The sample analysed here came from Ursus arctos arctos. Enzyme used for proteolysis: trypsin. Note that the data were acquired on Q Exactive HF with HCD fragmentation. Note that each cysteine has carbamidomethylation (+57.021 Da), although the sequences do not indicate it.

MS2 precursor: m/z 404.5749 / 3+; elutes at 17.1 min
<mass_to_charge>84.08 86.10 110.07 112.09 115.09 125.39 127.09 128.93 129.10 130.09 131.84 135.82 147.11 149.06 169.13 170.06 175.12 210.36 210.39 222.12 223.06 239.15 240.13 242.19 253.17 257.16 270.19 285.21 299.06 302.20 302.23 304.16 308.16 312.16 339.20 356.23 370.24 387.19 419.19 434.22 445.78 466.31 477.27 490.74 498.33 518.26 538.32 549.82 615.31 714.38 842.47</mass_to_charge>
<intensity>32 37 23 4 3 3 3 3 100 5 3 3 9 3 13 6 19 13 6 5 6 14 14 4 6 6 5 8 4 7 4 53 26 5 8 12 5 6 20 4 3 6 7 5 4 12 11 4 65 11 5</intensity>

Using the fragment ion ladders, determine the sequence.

The precursor ion at m/z 404.5749 carries charge 3+, so its neutral mass is 1210.703 Da.

y ladder as read from the C-terminus, with water plus a proton (19.018) as the base:
y1 175.12: +156.10 = R
y2 304.16: +129.04 = E
y3 419.19: +115.03 = D
y4 518.26: +99.07 = V
y5 615.31: +97.05 = P
y6 714.38: +99.07 = V
y7 842.47: +128.09 = K
Subtracting the last y ion from MH+: 369.24 = an unresolved gap

The b ladder begins at 1.007 (a proton) and is read from the N-terminus:
b2 242.19: +241.18 = a mass that would fit K + L/I
b3 370.24: +128.05 = Q
b4 498.33: +128.09 = K

Together the steps give [gap 241.18]QKVPVDER, with each open stretch written as its mass.

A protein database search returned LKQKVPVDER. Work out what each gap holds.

LK accounts for the 241.18 gap (calc. 241.179).
The peptide's calculated mass is 1210.703 Da.

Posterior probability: 99%
Fragment assignments: immonium K-NH3 (84.08), immonium L/I (86.10), immonium R-NH3 (112.09), y1 (175.12), b2 (242.19), internal KQ (257.16), y2 (304.16), y5^2+ (308.16), internal PVD (312.16), internal QKV (356.23), b3 (370.24), y3 (419.19), b8-H2O^2+ (445.78), b4 (498.33), y4 (518.26), y9^2+ (549.82), y5 (615.31), y6 (714.38), y7 (842.47)